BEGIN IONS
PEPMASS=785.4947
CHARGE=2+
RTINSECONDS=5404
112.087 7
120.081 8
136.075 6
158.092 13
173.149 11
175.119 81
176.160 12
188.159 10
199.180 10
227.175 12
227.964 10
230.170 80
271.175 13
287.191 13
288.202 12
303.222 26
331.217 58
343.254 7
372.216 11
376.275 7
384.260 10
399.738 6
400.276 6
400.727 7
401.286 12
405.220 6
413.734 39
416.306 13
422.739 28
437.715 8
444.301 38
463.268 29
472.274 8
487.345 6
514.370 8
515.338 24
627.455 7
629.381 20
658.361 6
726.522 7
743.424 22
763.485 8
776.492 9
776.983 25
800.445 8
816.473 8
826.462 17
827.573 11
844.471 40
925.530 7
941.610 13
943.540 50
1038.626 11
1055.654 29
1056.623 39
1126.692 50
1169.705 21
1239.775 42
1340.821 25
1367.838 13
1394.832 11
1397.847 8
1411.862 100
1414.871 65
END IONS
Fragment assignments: 112.09 [R-NH3 immonium], 158.09 [y1-NH3], 175.12 [y1], 199.18 [int. LL-CO], 227.18 [int. LL], 230.17 [tag ion], 271.18 [y2-NH3], 288.20 [y2], 303.22 [a1], 331.22 [b1], 384.26 [y3-NH3], 401.29 [y3], 416.31 [a2], 444.30 [b2], 487.35 [a3], 514.37 [y4], 515.34 [b3], 627.46 [y5], 629.38 [b4], 726.52 [y6], 743.42 [b5], 776.49 [prec-H2O^2], 776.98 [prec-NH3^2], 816.47 [a6], 826.46 [b6-H2O], 827.57 [y7], 844.47 [b6], 925.53 [b7-H2O], 941.61 [y8], 943.54 [b7], 1055.65 [y9], 1056.62 [b8], 1126.69 [y10], 1169.71 [b9], 1239.78 [y11]
Proposed peptide: [+229.1629]-TLANNTVLLLLR (very strong, 99%)
Molecular formula: C68[13C]4H129N18[15N]O19; Explained intensity: 63%; Bonds covered: 11 of 11; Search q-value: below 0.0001; Neutral mass: 1568.975 Da; Stretches of unproven order: none

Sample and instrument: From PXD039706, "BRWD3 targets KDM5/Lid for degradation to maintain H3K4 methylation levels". Species of origin: Drosophila melanogaster. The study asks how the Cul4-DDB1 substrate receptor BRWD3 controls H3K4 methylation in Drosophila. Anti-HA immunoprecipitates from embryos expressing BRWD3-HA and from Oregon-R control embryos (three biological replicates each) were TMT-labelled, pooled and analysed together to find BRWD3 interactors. Sample conditions: material: embryos; time: 18-24 h after egg laying; extract: anti-HA immunoprecipitation; mixed conditions: BRWD3-HA IP and Oregon-R control IP, 3 replicates each. The enzyme used for digestion was trypsin. Mass spectrometer Orbitrap Fusion, fragmentation HCD.